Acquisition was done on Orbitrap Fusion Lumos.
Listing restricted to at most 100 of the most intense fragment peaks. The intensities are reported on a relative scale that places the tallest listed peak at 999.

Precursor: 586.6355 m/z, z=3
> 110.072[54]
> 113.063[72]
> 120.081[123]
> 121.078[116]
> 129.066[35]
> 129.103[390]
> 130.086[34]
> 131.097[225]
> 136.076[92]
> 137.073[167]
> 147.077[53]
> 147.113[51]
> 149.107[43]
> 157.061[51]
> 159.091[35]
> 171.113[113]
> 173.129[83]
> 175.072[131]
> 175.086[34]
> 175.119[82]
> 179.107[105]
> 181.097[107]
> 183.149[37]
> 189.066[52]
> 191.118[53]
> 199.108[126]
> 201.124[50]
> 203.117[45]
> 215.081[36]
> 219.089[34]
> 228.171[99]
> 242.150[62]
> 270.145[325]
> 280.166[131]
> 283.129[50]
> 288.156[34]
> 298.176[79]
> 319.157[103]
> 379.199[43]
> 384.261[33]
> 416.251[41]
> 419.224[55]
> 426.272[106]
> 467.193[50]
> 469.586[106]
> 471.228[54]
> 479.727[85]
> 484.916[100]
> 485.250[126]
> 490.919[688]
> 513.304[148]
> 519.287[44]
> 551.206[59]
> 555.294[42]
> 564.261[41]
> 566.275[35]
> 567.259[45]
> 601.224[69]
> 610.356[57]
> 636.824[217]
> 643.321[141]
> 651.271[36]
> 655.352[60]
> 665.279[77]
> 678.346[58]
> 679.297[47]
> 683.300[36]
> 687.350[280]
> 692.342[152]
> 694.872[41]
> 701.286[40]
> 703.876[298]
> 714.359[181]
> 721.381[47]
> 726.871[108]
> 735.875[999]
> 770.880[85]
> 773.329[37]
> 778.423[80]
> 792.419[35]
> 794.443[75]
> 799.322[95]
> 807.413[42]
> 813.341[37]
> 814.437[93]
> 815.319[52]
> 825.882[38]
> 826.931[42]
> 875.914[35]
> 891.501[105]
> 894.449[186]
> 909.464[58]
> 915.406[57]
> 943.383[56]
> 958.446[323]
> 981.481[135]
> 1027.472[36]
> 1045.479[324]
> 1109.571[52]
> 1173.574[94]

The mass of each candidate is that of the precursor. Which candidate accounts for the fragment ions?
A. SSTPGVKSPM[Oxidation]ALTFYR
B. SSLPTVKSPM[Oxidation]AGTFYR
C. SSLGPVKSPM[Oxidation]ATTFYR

B: SSLPTVKSPM[Oxidation]AGTFYR. A count of matched b and y ions gives 4 for A, 13 for B and 7 for C.

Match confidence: confident, 99%
Peaks accounted for: y1 175.119; y3 485.250; y5 643.321; y6 714.359; y8 958.446; y8(2+) 479.727; y9 1045.479; y10 1173.574; y11(2+) 636.824; y12(2+) 687.350; y13(2+) 735.875; y13(3+) 490.919; b2 175.072; b3 288.156; y8-64 894.449; y9-64 981.481; y9-18 1027.472; y10-64 1109.571; y12-64(2+) 655.352; y12-18(2+) 678.346; y13-64(2+) 703.876; y13-18(2+) 726.871; y15-18(2+) 826.931; b2-18 157.061; b3-18 270.145; a2 147.077; internal-SLP-18 280.166; internal-SLP 298.176; internal-TVKS 416.251; internal-PTVK 426.272; internal-PTVKS 513.304; internal-PTVKSP 610.356; Imm-F 120.081; Imm-Y 136.076